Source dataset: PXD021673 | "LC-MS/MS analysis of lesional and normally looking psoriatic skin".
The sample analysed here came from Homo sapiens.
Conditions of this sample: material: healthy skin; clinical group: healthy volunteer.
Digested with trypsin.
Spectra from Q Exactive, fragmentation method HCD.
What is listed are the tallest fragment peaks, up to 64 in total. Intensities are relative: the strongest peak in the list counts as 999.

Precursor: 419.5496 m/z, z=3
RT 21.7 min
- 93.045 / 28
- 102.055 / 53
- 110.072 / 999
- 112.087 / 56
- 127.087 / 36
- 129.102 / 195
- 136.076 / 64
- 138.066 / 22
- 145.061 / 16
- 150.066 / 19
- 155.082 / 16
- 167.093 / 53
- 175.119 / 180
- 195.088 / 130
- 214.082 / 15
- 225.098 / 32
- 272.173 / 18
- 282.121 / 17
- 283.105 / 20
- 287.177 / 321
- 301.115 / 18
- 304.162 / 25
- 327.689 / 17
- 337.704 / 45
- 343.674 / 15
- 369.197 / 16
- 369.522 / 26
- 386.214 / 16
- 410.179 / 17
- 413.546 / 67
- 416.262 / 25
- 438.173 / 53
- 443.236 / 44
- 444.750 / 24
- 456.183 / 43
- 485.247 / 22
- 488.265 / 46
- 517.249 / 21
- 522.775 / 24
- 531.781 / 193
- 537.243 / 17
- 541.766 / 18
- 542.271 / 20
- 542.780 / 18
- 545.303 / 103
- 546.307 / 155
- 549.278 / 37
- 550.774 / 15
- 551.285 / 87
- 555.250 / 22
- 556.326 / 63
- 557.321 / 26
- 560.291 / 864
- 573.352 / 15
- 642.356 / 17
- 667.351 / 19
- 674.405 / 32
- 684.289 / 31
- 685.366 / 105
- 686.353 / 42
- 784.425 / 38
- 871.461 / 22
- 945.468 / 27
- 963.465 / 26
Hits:
  HGSSSVELRER, 99%
Formula: C50H85N19O19 | Theoretical neutral mass: 1255.6269 Da | Backbone bonds with an ion: 9 of 10 | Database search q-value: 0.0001 | Organism: Homo sapiens
Peak labels:
- 93.045 / 28 <?>
- 102.055 / 53 <imm. E>
- 110.072 / 999 <imm. H>
- 112.087 / 56 <imm. R-NH3>
- 127.087 / 36 <?>
- 129.102 / 195 <?>
- 136.076 / 64 <?>
- 138.066 / 22 <?>
- 145.061 / 16 <internal-GS>
- 150.066 / 19 <?>
- 155.082 / 16 <?>
- 167.093 / 53 <a2>
- 175.119 / 180 <y1>
- 195.088 / 130 <b2>
- 214.082 / 15 <?>
- 225.098 / 32 <?>
- 272.173 / 18 <?>
- 282.121 / 17 <b3>
- 283.105 / 20 <?>
- 287.177 / 321 <y4²⁺>
- 301.115 / 18 <?>
- 304.162 / 25 <y2>
- 327.689 / 17 <?>
- 337.704 / 45 <?>
- 343.674 / 15 <?>
- 369.197 / 16 <?>
- 369.522 / 26 <?>
- 386.214 / 16 <?>
- 410.179 / 17 <?>
- 413.546 / 67 <p-H2O³⁺>
- 416.262 / 25 <?>
- 438.173 / 53 <b5-H2O>
- 443.236 / 44 <y3-NH3>
- 444.750 / 24 <y7²⁺>
- 456.183 / 43 <b5>
- 485.247 / 22 <?>
- 488.265 / 46 <y8²⁺>
- 517.249 / 21 <?>
- 522.775 / 24 <y9-H2O²⁺>
- 531.781 / 193 <y9²⁺>
- 537.243 / 17 <b6-H2O>
- 541.766 / 18 <b10²⁺>
- 542.271 / 20 <b10²⁺ M+1>
- 542.780 / 18 <?>
- 545.303 / 103 <?>
- 546.307 / 155 <?>
- 549.278 / 37 <?>
- 550.774 / 15 <?>
- 551.285 / 87 <y10-H2O²⁺>
- 555.250 / 22 <b6>
- 556.326 / 63 <y4-NH3>
- 557.321 / 26 <?>
- 560.291 / 864 <y10²⁺>
- 573.352 / 15 <y4>
- 642.356 / 17 <?>
- 667.351 / 19 <?>
- 674.405 / 32 <?>
- 684.289 / 31 <b7>
- 685.366 / 105 <y5-NH3>
- 686.353 / 42 <?>
- 784.425 / 38 <y6-NH3>
- 871.461 / 22 <y7-NH3>
- 945.468 / 27 <?>
- 963.465 / 26 <?>